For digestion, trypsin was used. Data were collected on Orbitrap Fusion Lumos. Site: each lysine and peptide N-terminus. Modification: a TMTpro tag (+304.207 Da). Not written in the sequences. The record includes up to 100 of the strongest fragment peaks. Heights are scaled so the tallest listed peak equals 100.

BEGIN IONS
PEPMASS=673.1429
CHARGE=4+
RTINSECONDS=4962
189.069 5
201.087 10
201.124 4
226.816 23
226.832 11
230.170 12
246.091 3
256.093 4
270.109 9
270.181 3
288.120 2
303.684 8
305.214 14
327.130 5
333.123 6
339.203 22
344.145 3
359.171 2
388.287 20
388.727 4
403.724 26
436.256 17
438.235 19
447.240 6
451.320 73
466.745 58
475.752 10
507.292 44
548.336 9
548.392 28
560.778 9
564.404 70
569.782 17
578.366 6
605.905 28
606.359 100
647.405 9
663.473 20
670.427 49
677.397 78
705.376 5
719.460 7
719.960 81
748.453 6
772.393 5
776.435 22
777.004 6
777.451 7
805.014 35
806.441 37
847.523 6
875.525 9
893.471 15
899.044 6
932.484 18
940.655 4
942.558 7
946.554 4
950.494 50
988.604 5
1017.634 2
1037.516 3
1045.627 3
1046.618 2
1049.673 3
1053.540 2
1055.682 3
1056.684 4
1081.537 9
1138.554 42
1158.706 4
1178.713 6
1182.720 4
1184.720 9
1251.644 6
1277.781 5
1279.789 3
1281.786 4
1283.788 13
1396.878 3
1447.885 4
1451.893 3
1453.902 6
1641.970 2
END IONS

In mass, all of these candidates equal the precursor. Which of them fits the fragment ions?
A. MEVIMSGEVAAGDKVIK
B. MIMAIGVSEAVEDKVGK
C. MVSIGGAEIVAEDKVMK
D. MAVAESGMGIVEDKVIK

Option: D; peptide: MAVAESGMGIVEDKVIK.

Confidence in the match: 99%
Assigned peaks: y1 +K at 451.320 | y2 +I at 564.404 | y3 +V at 663.473 | y4++ +K at 548.392 | y5++ +D at 605.905 | y6++ +E at 670.427 | y7++ +V at 719.960 | y9++ +GI at 805.014 | y11++ +GM at 899.044 | y12++ +S at 942.558 | b1 +M at 436.256 | b2 +A at 507.292 | b3 +V at 606.359 | b4 +A at 677.397 | b5 +E at 806.441 | b6 +S at 893.471 | b7 +G at 950.494 | b8 +M at 1081.537 | b9 +G at 1138.554 | b10 +I at 1251.644 | b7-H2O at 932.484 | a3 at 578.366 | a8 at 1053.540 | internal GM at 189.069 | internal AE at 201.087 | internal GMG at 246.091 | internal AES-H2O at 270.109 | internal GIV at 270.181 | internal AES at 288.120 | internal SGMG at 333.123 | internal VED at 344.145 | internal DK at 548.336 | internal DKV at 647.405 | whole tag at 305.214